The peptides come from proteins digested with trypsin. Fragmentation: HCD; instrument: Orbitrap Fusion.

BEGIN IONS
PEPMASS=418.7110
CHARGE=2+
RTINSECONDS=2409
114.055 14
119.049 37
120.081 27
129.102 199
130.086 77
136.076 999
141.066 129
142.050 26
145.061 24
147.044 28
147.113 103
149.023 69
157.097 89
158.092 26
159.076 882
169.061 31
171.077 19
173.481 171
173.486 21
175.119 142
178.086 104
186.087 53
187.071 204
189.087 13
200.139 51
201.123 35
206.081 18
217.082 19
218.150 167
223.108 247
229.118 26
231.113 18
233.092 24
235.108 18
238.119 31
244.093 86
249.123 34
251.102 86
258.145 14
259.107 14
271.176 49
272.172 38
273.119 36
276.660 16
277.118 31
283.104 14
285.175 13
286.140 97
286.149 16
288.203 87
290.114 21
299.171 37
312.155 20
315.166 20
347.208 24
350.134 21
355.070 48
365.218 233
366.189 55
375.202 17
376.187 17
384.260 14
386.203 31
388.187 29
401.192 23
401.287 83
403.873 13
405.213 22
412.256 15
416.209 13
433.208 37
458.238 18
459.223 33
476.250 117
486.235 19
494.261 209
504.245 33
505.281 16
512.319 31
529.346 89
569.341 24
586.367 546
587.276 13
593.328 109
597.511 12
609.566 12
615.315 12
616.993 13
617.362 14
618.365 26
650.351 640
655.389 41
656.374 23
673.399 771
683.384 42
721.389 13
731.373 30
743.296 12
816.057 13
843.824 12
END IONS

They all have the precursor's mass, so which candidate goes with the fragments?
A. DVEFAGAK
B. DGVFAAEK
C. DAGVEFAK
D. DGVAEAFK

Option C. Looking at matched b and y ions, we get 3 for A, 2 for B, 9 for C and 4 for D.

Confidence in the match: 99%
Peak annotations:
  147.113 y1
  218.150 y2
  365.218 y3
  494.261 y4
  593.328 y5
  650.351 y6
  721.389 y7
  187.071 b2
  244.093 b3
  129.102 y1-H2O
  130.086 y1-NH3
  200.139 y2-H2O
  201.123 y2-NH3
  347.208 y3-H2O
  476.250 y4-H2O
  169.061 b2-H2O
  159.076 a2
  286.140 internal GVE
  376.187 internal VEF
  433.208 internal GVEF
  120.081 immonium F
Likely interfering peptide: YSGQILR (2+), giving y1 175.119, b2 251.102, y2 288.203, y3 401.287, y4 529.346, y5 586.367, y6 673.399